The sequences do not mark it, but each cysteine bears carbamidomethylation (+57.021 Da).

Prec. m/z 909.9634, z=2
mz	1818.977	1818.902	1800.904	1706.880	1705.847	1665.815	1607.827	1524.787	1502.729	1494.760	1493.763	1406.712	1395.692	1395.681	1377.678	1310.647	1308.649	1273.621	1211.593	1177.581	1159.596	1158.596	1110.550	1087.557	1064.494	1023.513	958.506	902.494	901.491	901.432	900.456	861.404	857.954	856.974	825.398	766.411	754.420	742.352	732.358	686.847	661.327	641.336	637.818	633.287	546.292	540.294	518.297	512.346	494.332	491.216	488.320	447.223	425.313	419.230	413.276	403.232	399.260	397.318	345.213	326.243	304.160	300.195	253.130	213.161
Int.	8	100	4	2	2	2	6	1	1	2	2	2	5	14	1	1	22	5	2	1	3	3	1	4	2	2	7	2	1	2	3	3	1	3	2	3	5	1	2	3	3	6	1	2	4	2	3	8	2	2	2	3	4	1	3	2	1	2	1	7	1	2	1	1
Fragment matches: 304.160 y2 +ER; 403.232 y3 +V; 540.294 y4 +H; 641.336 y5 +T; 754.420 y6 +I; 901.491 y7 +F; 958.506 y8 +G; 1087.557 y9 +E; 1158.596 y10 +A; 1273.621 y11 +D; 686.847 y12^2 +V; 1705.847 y15 +GFE; 447.223 b4; 546.292 b5 +V; 661.327 b6 +D; 732.358 b7 +A; 861.404 b8 +E; 742.352 y13-H2O^2; 419.230 a4; 518.297 a5; 901.432 prec-NH3^2; 1818.902 prec; 1159.596 y10 M+1
Candidate: LGFEVDAEGFITHVER [0.99]
Theoretical neutral mass: 1817.8948 Da
Share of listed intensity explained: 55%
Neutral mass: 1817.912 Da
Order not shown by the fragments: G2-E4, E15-R16

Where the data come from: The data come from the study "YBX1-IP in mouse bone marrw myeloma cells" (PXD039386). The sample was sourced from Mus musculus. Recorded for this sample: material: bone marrow myeloma cells; treatment: immunoprecipitation with anti-YBX1 antibody; extract: YBX1 immunoprecipitate, in-gel trypsin digest. Proteins were subjected to digestion with trypsin. Instrument and fragmentation method: Q Exactive HF, CID.